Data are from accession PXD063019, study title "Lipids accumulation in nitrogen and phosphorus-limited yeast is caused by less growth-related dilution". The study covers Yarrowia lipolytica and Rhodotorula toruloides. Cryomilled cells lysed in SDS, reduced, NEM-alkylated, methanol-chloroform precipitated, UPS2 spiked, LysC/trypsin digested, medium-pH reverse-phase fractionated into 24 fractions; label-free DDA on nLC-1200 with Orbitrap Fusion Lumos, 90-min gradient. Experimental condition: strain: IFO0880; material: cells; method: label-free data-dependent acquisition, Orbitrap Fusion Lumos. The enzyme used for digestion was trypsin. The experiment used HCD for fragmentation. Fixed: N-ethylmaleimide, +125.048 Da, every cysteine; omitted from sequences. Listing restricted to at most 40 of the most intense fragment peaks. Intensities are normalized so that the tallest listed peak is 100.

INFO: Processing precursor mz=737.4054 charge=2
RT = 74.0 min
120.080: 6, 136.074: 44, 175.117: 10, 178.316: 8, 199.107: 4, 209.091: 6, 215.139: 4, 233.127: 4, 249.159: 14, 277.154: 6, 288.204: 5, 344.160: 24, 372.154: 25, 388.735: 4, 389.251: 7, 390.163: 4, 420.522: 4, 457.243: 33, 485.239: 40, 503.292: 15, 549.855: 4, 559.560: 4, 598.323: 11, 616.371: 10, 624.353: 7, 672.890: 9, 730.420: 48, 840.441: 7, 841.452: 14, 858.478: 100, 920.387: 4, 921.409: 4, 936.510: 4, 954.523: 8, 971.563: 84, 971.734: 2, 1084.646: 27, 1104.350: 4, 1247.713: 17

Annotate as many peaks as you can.
- 175.117: y1+
- 288.204: y2+
- 389.251: y3+
- 503.292: y4+
- 616.371: y5+
- 730.420: y6+
- 858.478: y7+
- 971.563: y8+
- 1084.646: y9+
- 1247.713: y10+
- 624.353: y10++
- 672.890: y11++
- 390.163: b3+
- 841.452: y7-NH3+
- 954.523: y8-NH3+
- 209.091: b2-H2O+
- 372.154: b3-H2O+
- 485.239: b4-H2O+
- 598.323: b5-H2O+
- 199.107: a2+
- 215.139: int(TL)
- 249.159: int(YL-CO)
- 277.154: int(YL)
- 136.074: Y immonium

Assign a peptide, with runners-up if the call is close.
EPYLLQNLNTLR
Confidence in the match: confident, 99%
Not ruled out: none in contention

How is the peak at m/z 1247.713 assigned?
m/z 1247.713 is labelled y10+, which refers to the last 10 residues (YLLQNLNTLR), charge 1+.

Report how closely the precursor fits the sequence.
-1.7 ppm, based on a calculated m/z of 737.4066.

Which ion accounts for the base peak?
The ion y7+ gives the peak at m/z 858.478; it corresponds to the last 7 residues (QNLNTLR), charge 1+.

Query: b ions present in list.
b3.